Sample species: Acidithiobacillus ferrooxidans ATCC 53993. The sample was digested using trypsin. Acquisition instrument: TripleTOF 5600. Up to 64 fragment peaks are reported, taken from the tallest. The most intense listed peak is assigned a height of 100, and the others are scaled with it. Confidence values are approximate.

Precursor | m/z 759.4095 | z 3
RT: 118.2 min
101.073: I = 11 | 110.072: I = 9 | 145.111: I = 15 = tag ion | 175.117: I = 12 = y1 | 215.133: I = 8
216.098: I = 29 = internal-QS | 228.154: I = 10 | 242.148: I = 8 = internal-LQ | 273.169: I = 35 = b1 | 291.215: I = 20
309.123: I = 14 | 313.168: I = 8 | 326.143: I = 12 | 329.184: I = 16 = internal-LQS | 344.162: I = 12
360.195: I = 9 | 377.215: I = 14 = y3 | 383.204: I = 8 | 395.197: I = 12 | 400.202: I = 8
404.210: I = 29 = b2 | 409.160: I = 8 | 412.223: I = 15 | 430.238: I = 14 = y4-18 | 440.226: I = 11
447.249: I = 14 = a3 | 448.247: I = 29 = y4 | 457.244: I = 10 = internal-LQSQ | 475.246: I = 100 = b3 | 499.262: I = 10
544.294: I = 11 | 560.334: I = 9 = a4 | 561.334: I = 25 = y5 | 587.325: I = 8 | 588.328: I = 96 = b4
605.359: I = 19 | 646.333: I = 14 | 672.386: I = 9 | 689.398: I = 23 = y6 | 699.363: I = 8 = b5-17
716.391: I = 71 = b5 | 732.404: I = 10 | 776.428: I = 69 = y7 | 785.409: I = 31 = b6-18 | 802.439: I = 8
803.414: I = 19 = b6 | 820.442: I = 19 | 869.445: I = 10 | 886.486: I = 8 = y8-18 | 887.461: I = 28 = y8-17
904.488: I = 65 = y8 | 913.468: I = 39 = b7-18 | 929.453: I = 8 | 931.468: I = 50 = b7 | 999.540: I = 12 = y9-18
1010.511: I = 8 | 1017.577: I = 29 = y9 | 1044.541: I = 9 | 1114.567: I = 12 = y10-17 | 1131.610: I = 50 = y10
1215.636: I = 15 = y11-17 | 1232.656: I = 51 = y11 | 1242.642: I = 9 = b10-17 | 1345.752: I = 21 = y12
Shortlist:
1) [+144.1021]-QMALQSQITNLQSQIATTR 99%
Calculated monoisotopic mass: 2275.2076 Da
Mass error: -0.4 ppm
Bond coverage: 17 of 18
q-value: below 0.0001
Protein match: DUF4398 domain-containing protein (DN052_11025, A0A2W1K2F9)
Residues: 110-128
Precursor neutral mass: 2275.207 Da